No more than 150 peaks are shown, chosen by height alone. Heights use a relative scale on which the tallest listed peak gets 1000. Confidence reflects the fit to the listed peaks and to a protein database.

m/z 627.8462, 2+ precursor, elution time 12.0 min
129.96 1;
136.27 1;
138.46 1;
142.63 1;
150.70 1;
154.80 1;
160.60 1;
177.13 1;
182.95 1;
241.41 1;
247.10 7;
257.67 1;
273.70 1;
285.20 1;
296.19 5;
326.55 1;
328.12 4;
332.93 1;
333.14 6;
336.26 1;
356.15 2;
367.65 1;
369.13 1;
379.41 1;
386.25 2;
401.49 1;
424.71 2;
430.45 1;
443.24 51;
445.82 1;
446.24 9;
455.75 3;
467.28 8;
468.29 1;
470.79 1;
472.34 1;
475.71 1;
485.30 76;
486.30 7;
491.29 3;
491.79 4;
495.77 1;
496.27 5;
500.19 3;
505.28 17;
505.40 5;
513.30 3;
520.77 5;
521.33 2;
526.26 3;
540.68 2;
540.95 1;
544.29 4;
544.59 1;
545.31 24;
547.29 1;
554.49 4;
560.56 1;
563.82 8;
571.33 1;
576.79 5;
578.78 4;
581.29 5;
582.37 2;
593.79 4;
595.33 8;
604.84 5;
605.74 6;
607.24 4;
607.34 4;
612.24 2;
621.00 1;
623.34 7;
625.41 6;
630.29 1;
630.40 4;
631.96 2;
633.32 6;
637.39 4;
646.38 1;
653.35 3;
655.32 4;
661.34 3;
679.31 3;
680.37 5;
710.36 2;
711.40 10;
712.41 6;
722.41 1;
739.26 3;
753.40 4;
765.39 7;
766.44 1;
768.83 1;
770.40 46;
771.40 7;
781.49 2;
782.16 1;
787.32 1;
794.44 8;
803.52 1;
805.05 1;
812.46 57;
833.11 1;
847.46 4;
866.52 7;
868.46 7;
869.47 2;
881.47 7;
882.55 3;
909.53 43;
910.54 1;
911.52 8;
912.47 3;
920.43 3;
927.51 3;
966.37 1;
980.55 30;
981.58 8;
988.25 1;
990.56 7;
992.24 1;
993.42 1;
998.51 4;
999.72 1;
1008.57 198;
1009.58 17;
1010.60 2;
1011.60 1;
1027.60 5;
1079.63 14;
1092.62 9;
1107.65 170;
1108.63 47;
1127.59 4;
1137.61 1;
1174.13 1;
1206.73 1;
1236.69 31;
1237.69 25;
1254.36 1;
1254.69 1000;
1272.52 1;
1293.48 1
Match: KKEVPETPVVE
Reliability: 99%
Chemical formula: C56H95N13O19; Monoisotopic mass: 1253.6867 Da; Precursor error: -7.1 ppm; Bond coverage: 8 of 10; Taxon: Caenorhabditis elegans; Order taken from the database: P8-V9
Ions assigned: b3 at 386.25, b4 at 485.30, b4 13C at 486.30, b9-NH3 2+ at 496.27, y5 at 544.29, b5 at 582.37, int(PETPVV) at 623.34, y6-H2O at 655.32, b6 at 711.40, b6 13C at 712.41, y7 at 770.40, y7 13C at 771.40, b7-H2O at 794.44, b7 at 812.46, b9-H2O at 990.56, y9 at 998.51, b9 at 1008.57, b10 at 1107.65, precursor at 1254.69

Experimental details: The sample was obtained from Caenorhabditis elegans. Protease: Glu-C.